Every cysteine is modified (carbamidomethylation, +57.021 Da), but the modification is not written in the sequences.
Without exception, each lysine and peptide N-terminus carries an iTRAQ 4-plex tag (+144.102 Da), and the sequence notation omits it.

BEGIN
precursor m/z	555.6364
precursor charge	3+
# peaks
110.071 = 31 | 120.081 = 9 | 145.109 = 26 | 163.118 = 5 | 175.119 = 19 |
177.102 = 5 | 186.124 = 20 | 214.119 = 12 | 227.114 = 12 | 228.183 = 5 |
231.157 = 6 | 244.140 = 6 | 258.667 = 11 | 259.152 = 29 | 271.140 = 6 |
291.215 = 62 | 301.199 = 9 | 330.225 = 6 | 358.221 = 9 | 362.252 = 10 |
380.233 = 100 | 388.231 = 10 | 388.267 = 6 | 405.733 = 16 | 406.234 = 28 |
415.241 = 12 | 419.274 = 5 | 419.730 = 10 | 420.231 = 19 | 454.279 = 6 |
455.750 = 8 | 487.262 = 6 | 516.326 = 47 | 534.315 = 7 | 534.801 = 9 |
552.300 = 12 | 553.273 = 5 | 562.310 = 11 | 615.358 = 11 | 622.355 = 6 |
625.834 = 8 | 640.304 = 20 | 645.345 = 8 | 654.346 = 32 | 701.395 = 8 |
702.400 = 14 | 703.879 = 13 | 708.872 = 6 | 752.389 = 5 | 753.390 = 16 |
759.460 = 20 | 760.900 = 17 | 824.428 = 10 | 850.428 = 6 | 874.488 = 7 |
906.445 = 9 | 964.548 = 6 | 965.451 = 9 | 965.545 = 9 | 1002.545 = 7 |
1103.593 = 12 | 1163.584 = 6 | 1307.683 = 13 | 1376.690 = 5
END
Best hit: NVGFTQDSRPQK [0.99]
Precursor mass error: -0.7 ppm; Intensity explained: 54%; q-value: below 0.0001; Source protein: SPEM family member 3 (Spem3, A0A1B0GT45); Residues: 897-908; Protein's organism: Mus musculus; Observed mass: 1663.887 Da
Identified fragments: 291.215: y1+; 419.274: y2+; 516.326: y3+; 258.667: y3++; 759.460: y5+; 380.233: y5++; 874.488: y6+; 1002.545: y7+; 1103.593: y8+; 552.300: y8++; 625.834: y9++; 1307.683: y10+; 654.346: y10++; 703.879: y11++; 259.152: b1+; 358.221: b2+; 415.241: b3+; 562.310: b4+; 906.445: b7+; 645.345: b5-H2O+; 231.157: a1+; 330.225: a2+; 534.315: a4+; 244.140: int(SR); 120.081: immonium F; 145.109: whole tag

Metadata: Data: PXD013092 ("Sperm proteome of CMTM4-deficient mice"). The sample under study is from Mus musculus. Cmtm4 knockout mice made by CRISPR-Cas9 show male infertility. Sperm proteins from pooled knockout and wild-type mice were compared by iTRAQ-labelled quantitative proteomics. Sample conditions: material: sperm; itraq mix: Cmtm4 knockout and wild type. Proteins were cut into peptides with trypsin. For these measurements the instrument was Q Exactive.